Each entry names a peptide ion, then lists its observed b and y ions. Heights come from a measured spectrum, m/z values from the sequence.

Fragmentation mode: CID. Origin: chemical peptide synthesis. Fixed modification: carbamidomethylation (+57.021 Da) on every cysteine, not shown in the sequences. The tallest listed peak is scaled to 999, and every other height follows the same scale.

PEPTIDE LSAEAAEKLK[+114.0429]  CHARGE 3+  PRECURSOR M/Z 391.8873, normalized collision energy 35
201.123=340 <b2>|261.156=160 <y1>|272.160=90 <b3>|316.192=30 <y4^2>|351.711=50 <y5^2>|
374.240=100 <y2>|401.203=20 <b4>|451.751=80 <y7^2>|457.253=20 <b9^2>|472.240=90 <b5>|
487.269=859 <y8^2>|502.335=160 <y3>|530.785=999 <y9^2>|543.277=30 <b6>|631.377=200 <y4>|
672.320=10 <b7>|702.414=90 <y5>|773.452=140 <y6>|800.415=40 <b8>

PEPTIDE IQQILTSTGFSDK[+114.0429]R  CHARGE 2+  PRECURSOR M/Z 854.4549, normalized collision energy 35
242.150=30 <b2>|370.208=240 <b3>|417.257=509 <y2>|483.293=210 <b4>|506.246=20 <y8^2>|
532.284=100 <y3>|556.770=20 <y9^2>|596.377=180 <b5>|613.312=30 <y10^2>|619.316=340 <y4>|
669.854=30 <y11^2>|697.424=130 <b6>|733.884=300 <y12^2>|766.384=290 <y5>|767.399=70 <b13^2>|
784.456=60 <b7>|797.913=290 <y13^2>|823.406=739 <y6>|885.504=60 <b8>|924.453=490 <y7>|
942.525=30 <b9>|1011.485=729 <y8>|1089.594=90 <b10>|1112.533=999 <y9>|1176.626=30 <b11>|
1225.617=639 <y10>|1291.653=160 <b12>|1338.701=220 <y11>|1466.760=130 <y12>|1533.791=40 <b13>

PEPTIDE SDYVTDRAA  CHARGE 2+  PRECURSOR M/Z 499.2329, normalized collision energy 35
161.092=20 <y2>|203.066=80 <b2>|216.614=20 <y4^2>|267.138=20 <y5^2>|317.193=30 <y3>|
366.130=340 <b3>|398.203=380 <y7^2>|419.190=180 <b7^2>|432.220=220 <y4>|454.709=490 <b8^2>|
455.717=80 <y8^2>|465.198=460 <b4>|533.268=999 <y5>|566.246=70 <b5>|632.336=390 <y6>|
681.273=40 <b6>|795.400=240 <y7>|837.374=120 <b7>|908.411=50 <b8>

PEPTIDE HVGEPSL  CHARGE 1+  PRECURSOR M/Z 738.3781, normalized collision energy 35
219.134=20 <y2>|237.135=260 <b2>|294.156=30 <b3>|316.187=290 <y3>|423.199=999 <b4>|
445.229=10 <y4>|502.251=40 <y5>|520.251=20 <b5>|601.319=120 <y6>|607.283=120 <b6>

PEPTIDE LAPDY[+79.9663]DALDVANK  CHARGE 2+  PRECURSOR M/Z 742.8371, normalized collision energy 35
332.193=10 <y3>|431.261=10 <y4>|544.737=10 <y9^2>|546.288=20 <y5>|650.776=999 <y11^2>|
659.372=10 <y6>|686.295=30 <y12^2>|730.409=20 <y7>|939.386=20 <b8>|1054.413=10 <b9>|
1153.481=20 <b10>|1224.518=10 <b11>|1300.546=20 <y11>

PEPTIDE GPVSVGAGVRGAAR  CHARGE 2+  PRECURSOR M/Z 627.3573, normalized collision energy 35
246.156=43 <y2>|254.150=152 <b3>|317.193=43 <y3>|341.182=152 <b4>|343.706=22 <y7^2>|
374.215=521 <y4>|379.225=22 <y8^2>|407.736=152 <y9^2>|440.250=109 <b5>|457.270=174 <y10^2>|
497.272=65 <b6>|500.786=391 <y11^2>|504.783=22 <b12^2>|530.316=130 <y5>|540.301=109 <b13^2>|
550.320=174 <y12^2>|568.309=87 <b7>|598.847=87 <y13^2>|686.406=87 <y7>|724.399=22 <b9>|
757.443=109 <y8>|814.464=326 <y9>|880.500=391 <b10>|913.533=109 <y10>|937.521=43 <b11>|
1000.565=87 <y11>|1008.559=130 <b12>|1079.596=999 <b13>|1099.633=22 <y12>

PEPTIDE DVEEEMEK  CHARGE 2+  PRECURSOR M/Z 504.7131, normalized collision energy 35
215.103=230 <b2>|276.155=20 <y2>|344.145=60 <b3>|397.665=40 <y6^2>|407.196=30 <y3>|
447.200=10 <y7^2>|473.188=30 <b4>|536.238=50 <y4>|602.230=20 <b5>|665.281=190 <y5>|
733.271=20 <b6>|794.324=999 <y6>|862.313=50 <b7>

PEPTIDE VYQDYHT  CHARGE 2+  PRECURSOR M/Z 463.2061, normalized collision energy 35
257.124=30 <y2>|263.139=400 <b2>|332.140=70 <y5^2>|391.198=120 <b3>|403.677=90 <b6^2>|
413.672=100 <y6^2>|420.188=110 <y3>|506.225=70 <b4>|535.215=230 <y4>|663.273=999 <y5>|
669.288=10 <b5>|806.347=40 <b6>|826.337=80 <y6>

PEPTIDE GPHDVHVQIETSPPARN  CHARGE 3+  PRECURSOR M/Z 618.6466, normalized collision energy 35
229.130=10 <y4^2>|253.622=10 <b5^2>|277.656=160 <y5^2>|292.140=20 <b3>|322.151=20 <b6^2>|
360.199=10 <y3>|371.696=60 <y7^2>|407.167=70 <b4>|435.714=300 <b8^2>|436.217=110 <y8^2>|
457.252=150 <y4>|492.759=360 <y9^2>|506.236=80 <b5>|554.305=999 <y5>|556.788=759 <y10^2>|
606.323=20 <y11^2>|607.302=909 <b11^2>|641.337=679 <y6>|643.295=200 <b6>|650.818=559 <b12^2>|
674.852=30 <y12^2>|699.344=50 <b13^2>|724.386=190 <y13^2>|742.384=619 <y7>|747.870=30 <b14^2>|
781.900=110 <y14^2>|783.389=30 <b15^2>|850.429=130 <y15^2>|861.440=120 <b16^2>|870.422=90 <b8>|
871.427=320 <y8>|983.506=40 <b9>|984.511=160 <y9>|1112.569=50 <y10>|1213.596=10 <b11>|
1300.628=30 <b12>

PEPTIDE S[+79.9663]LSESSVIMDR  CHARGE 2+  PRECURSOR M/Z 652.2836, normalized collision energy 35
281.090=160 <b2>|290.146=200 <y2>|317.173=10 <y5^2>|360.689=10 <y6^2>|368.122=160 <b3>|
404.205=40 <y7^2>|421.186=789 <y3>|468.726=150 <y8^2>|497.164=220 <b4>|512.242=160 <y9^2>|
534.270=999 <y4>|568.784=100 <y10^2>|584.196=290 <b5>|633.339=899 <y5>|671.228=40 <b6>|
720.371=450 <y6>|770.297=210 <b7>|807.403=719 <y7>|883.381=190 <b8>|936.445=280 <y8>|
1014.421=70 <b9>|1023.478=400 <y9>|1129.448=40 <b10>

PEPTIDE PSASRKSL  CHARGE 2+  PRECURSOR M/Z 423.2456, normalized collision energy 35
185.092=80 <b2>|219.134=60 <y2>|256.129=20 <b3>|314.182=280 <b6^2>|331.203=999 <y6^2>|
343.161=60 <b4>|347.229=30 <y3>|357.698=160 <b7^2>|374.719=240 <y7^2>|499.262=30 <b5>|
503.330=20 <y4>|590.362=120 <y5>|627.357=80 <b6>|661.399=280 <y6>|714.389=10 <b7>|
748.431=230 <y7>

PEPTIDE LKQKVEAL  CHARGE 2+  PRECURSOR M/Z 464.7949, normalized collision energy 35
132.102=10 <y1>|203.139=120 <y2>|242.186=300 <b2>|332.182=50 <y3>|363.729=50 <b6^2>|
370.245=110 <b3>|399.248=799 <b7^2>|408.253=619 <y7^2>|431.250=40 <y4>|498.340=80 <b4>|
559.345=160 <y5>|597.408=110 <b5>|687.404=999 <y6>|726.451=160 <b6>|797.488=120 <b7>|
815.499=40 <y7>

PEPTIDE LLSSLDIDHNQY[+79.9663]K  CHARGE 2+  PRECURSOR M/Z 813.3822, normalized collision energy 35
314.207=40 <b3>|390.142=150 <y2>|401.239=40 <b4>|442.669=20 <y6^2>|497.764=60 <b9^2>|
499.211=20 <y7^2>|514.324=40 <b5>|518.201=70 <y3>|554.785=20 <b10^2>|556.724=70 <y8^2>|
613.266=120 <y9^2>|618.815=50 <b11^2>|629.350=240 <b6>|632.244=250 <y4>|656.782=310 <y10^2>|
700.298=999 <y11^2>|740.329=150 <b12^2>|742.435=140 <b7>|756.840=190 <y12^2>|769.303=549 <y5>|
857.461=110 <b8>|884.330=450 <y6>|994.520=150 <b9>|997.414=430 <y7>|1108.563=100 <b10>|
1112.441=450 <y8>|1225.525=140 <y9>|1236.622=140 <b11>|1312.557=80 <y10>|1399.589=150 <y11>|
1479.652=100 <b12>